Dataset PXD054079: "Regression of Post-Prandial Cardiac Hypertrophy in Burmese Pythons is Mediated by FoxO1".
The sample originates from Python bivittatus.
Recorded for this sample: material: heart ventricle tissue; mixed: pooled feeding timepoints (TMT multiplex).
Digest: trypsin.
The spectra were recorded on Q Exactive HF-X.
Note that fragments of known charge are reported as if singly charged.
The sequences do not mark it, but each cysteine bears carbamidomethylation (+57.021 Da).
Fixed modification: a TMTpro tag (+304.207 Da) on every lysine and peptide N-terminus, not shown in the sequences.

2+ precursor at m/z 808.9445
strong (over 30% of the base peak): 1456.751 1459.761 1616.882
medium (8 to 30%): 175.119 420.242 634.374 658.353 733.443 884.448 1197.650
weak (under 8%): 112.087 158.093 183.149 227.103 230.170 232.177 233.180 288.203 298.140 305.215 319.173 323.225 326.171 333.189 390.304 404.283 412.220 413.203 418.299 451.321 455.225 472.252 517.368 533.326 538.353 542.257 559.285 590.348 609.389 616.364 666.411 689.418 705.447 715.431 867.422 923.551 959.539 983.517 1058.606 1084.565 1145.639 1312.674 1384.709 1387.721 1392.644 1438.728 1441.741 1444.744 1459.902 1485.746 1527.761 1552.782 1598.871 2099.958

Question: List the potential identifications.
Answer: DLTVPEVSPAER (0.99)

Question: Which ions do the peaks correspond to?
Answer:
1616.882 → precursor
1197.650 → y11
884.448 → y8
175.119 → y1
733.443 → b4
420.242 → b1
634.374 → b3
658.353 → y6
455.225 → y4-17
1084.565 → y10
983.517 → y9
472.252 → y4
305.215 → tag ion
533.326 → b2
715.431 → b4-18
959.539 → b6
559.285 → y5
705.447 → a4
867.422 → y8-17
616.364 → b3-18
1145.639 → b8
1058.606 → b7
542.257 → y5-17
158.093 → y1-17
413.203 → int. PEVS
112.087 → R-17 immonium
298.140 → int. PAE
326.171 → int. VPE

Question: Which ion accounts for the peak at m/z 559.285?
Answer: Peak at m/z 559.285, assigned y5: the last 5 residues (SPAER), charge 1+.

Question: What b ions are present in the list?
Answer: b1, b2, b3, b4, b6, b7 and b8.

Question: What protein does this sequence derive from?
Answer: Acyl-CoA dehydrogenase family member 11 (ACAD11, A0A9F2KTS9), residues 127 to 138.

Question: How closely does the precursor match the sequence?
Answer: Error +0.2 ppm vs. calculated m/z 808.9444.